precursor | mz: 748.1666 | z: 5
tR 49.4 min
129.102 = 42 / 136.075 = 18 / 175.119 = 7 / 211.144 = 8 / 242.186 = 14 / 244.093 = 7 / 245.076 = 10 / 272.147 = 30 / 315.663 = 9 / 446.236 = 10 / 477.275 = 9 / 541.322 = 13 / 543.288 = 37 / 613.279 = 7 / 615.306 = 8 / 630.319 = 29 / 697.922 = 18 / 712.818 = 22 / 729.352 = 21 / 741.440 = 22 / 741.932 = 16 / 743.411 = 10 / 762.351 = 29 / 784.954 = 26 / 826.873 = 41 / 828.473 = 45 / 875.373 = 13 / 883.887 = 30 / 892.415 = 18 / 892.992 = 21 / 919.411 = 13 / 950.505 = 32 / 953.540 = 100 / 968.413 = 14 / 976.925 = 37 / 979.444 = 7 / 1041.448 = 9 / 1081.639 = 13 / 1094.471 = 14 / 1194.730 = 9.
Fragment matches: 175.119 (y1), 446.236 (y4), 543.288 (y5), 272.147 (y5^2), 630.319 (y6), 315.663 (y6^2), 743.411 (y7), 953.540 (y9), 477.275 (y9^2), 1081.639 (y10), 541.322 (y10^2), 1194.730 (y11), 697.922 (y13^2), 741.440 (y14^2), 784.954 (y15^2), 828.473 (y16^2), 892.992 (y17^2), 950.505 (y18^2), 615.306 (b5), 729.352 (b6), 892.415 (b7), 979.444 (b8), 1094.471 (b9), 712.818 (b12^2), 762.351 (b13^2), 826.873 (b14^2), 883.887 (b15^2), 919.411 (b16^2), 613.279 (b16^3), 976.925 (b17^2), 1041.448 (b18^2), 968.413 (b17-NH3^2), 211.144 (int PL), 242.186 (int LK), 244.093 (int EN), 245.076 (int DE), 136.075 (immonium Y)
Ranking: {"ERISENYSDKSDVENADESSSSILKPLISPAAER": "high"}
Modified residues: none
Formula: C156H254N44O62
Precursor mass error: -2.9 ppm
Matched intensity: 91%
Taxon: Mus musculus
Measured neutral mass: 3735.797 Da
Residues the ladder does not order: E1-E5, K10-D12, S22-I23, P26-L27, A31-E33

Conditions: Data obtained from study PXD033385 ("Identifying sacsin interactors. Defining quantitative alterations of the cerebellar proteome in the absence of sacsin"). Species in the dataset: Homo sapiens and Mus musculus. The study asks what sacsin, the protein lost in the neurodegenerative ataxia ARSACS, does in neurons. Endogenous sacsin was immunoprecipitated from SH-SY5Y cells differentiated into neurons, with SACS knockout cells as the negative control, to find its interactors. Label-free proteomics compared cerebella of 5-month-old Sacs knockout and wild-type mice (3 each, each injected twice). Proteins were proteolysed with trypsin. Fragmentation by HCD.